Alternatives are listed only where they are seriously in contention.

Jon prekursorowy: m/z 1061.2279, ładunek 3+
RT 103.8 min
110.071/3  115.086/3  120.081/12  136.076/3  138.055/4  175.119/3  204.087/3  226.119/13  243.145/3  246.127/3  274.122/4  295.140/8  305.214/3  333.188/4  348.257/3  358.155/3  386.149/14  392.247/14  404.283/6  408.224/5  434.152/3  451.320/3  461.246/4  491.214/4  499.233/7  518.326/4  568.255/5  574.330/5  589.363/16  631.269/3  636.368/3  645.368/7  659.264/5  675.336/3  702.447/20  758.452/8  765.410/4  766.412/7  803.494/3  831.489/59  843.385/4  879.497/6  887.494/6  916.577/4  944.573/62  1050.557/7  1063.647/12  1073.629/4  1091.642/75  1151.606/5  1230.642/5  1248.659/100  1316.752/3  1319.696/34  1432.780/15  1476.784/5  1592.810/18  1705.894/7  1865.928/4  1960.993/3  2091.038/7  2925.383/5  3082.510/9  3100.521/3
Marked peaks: 175.119 is y1, 333.188 is y3, 461.246 is y4, 574.330 is y5, 645.368 is y6, 758.452 is y7, 887.494 is y8, 1050.557 is y9, 1151.606 is y10, 1248.659 is y11, 1319.696 is y12, 1432.780 is y13, 1592.810 is y14, 1705.894 is y15, 1865.928 is y16, 2091.038 is y18, 404.283 is b1, 518.326 is b2, 589.363 is b3, 702.447 is b4, 831.489 is b5, 944.573 is b6, 1091.642 is b7, 1316.752 is b9, 1476.784 is b10, 1230.642 is y11-H2O, 1073.629 is b7-H2O, 803.494 is a5, 916.577 is a6, 1063.647 is a7, 226.119 is internal PQ, 246.127 is internal C(+57.02)L-CO, 274.122 is internal C(+57.02)L, 386.149 is internal PQC(+57.02), 434.152 is internal C(+57.02)LC(+57.02), 491.214 is internal PTYE, 499.233 is internal PQC(+57.02)L, 659.264 is internal PQC(+57.02)LC(+57.02), 675.336 is internal PTYELA, 120.081 is imm. F, 136.076 is imm. Y, 305.214 is tag ion
Rank 1: (+304.21)-VNALELFPQC(+57.02)LC(+57.02)LAPTYELALQTGR
Match confidence: 0.99
Not ruled out: nothing close
Error: -0.5 ppm
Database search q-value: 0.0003
Taxon: Rattus norvegicus
Residues whose order the peaks leave open: P8-Q9, T23-G24

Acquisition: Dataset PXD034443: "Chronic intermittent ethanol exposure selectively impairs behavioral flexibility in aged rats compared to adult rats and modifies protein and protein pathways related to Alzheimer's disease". organism=Rattus norvegicus. The sample: material: hippocampus; time: aged (70 weeks old at start); tmt mix: ethanol gavage and water gavage rats; fraction: 15. Digestion: trypsin. MS/MS acquired on Q Exactive HF.